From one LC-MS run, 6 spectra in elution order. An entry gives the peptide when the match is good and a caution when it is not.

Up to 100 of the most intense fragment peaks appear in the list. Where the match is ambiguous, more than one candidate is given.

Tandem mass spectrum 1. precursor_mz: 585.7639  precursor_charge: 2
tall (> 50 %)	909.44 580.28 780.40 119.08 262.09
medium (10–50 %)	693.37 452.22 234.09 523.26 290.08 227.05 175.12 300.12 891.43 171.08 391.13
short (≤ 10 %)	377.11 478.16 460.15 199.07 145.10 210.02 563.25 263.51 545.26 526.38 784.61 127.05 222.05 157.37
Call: TC[Carbamidomethyl]ESLGAGGYR
Est. probability: 99%
Formula: C47H75N15O18S
Precursor mass error: -0.2 ppm
Species: Homo sapiens
Neutral mass: 1169.513 Da
Annotated peaks: 175.12 y1, 452.22 y4, 523.26 y5, 580.28 y6, 693.37 y7, 780.40 y8, 909.44 y9, 262.09 b2, 391.13 b3, 478.16 b4, 891.43 y9-H2O, 460.15 b4-H2O, 234.09 a2, 290.08 internal C[Carbamidomethyl]E, 377.11 internal C[Carbamidomethyl]ES

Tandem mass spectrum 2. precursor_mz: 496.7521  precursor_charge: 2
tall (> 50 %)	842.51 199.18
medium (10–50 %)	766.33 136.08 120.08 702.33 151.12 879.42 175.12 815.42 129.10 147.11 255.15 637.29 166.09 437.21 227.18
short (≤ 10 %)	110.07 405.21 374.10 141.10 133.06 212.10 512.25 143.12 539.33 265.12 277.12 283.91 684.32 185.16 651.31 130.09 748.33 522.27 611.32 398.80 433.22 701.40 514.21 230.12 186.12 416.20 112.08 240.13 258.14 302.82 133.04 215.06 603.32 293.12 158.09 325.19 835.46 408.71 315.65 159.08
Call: LLEDM[Oxidation]VEK
Est. probability: 99%
Formula: C42H73N9O16S
Precursor mass error: +0.0 ppm
Species: Homo sapiens
Neutral mass: 991.490 Da
Annotated peaks: 147.11 y1, 522.27 y4, 637.29 y5, 766.33 y6, 879.42 y7, 227.18 b2, 129.10 y1-H2O, 130.09 y1-NH3, 258.14 y2-H2O, 702.33 y6-CH4SO, 815.42 y7-CH4SO, 199.18 a2

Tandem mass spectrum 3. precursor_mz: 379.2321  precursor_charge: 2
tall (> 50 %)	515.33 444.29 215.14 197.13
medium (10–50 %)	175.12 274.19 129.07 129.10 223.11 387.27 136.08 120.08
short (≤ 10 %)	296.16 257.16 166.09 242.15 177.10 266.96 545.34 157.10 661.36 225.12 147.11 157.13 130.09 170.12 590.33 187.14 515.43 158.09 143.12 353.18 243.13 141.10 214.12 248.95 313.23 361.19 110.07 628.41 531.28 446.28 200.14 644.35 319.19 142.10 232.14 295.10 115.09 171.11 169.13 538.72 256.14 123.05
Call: EIAGLVR
Est. probability: 99%
Formula: C33H60N10O10
Precursor mass error: +0.3 ppm
Species: Homo sapiens
Neutral mass: 756.450 Da
Annotated peaks: 175.12 y1, 274.19 y2, 387.27 y3, 444.29 y4, 515.33 y5, 628.41 y6, 243.13 b2, 158.09 y1-NH3, 257.16 y2-NH3, 225.12 b2-H2O, 296.16 b3-H2O, 353.18 b4-H2O, 215.14 a2, 129.07 internal AG, 143.12 internal GL-CO, 171.11 internal GL, 242.15 internal IAG

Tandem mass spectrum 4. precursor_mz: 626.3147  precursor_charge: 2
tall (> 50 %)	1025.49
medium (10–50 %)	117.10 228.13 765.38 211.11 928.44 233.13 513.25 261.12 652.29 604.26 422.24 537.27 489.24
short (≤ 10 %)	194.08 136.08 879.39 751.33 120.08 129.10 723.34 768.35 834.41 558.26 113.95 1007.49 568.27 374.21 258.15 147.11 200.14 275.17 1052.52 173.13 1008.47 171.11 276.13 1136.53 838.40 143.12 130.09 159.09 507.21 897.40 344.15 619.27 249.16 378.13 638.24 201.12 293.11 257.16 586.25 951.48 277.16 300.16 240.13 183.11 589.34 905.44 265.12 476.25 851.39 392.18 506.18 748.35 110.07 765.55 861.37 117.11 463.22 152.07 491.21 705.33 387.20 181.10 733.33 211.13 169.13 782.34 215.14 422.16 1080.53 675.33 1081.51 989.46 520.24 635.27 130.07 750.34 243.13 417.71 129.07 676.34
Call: none found
Neutral mass: 1250.615 Da

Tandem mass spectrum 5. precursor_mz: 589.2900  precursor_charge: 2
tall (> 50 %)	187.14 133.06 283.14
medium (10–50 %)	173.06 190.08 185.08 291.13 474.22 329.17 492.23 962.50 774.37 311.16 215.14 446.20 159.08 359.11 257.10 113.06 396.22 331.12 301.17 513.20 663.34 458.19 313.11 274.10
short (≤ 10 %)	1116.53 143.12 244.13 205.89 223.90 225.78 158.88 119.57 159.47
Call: none found
Neutral mass: 1176.565 Da

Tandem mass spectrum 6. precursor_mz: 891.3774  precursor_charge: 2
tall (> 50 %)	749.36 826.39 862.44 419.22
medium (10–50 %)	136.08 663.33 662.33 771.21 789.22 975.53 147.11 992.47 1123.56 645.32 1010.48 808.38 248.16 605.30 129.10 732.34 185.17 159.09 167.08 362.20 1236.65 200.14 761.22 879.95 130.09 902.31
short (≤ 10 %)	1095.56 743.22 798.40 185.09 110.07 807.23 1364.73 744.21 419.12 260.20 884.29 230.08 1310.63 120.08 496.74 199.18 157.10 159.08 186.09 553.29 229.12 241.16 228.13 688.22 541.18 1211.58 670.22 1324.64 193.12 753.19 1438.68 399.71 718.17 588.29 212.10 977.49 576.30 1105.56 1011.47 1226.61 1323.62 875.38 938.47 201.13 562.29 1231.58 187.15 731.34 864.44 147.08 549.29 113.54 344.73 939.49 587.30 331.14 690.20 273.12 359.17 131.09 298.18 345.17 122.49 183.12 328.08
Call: unknown
Neutral mass: 1780.740 Da

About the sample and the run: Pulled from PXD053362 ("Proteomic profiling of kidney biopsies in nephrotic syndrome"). The biological source of the sample is Homo sapiens. Experimental condition: material: laser-microdissected kidney biopsy tissue (FFPE); clinical group: idiopathic nephrotic syndrome. The protein sample was treated with trypsin for digestion. Fragmentation by HCD; spectra measured on Orbitrap Exploris 480.